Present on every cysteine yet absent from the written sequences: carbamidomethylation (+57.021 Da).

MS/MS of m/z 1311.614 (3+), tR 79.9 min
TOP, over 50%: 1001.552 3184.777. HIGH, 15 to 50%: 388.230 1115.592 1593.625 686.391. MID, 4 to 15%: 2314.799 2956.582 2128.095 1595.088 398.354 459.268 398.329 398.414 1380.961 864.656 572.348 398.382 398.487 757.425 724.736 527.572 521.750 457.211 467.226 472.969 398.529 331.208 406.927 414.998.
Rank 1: DIQEPIMDAASSIGSSLSGNQSNGNSEQNPFANLAGGVR (0.60)
Precursor neutral mass: 3931.820 Da
Fragment matches: y3 at 331.208 | y4 at 388.230 | internal-PIMD at 457.211 | y5 at 459.268 | y6 at 572.348 | y7 at 686.391 | y8 at 757.425 | y10 at 1001.552 | y11 at 1115.592

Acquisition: Sampled organism(s): Schistosoma mansoni. Protease: trypsin.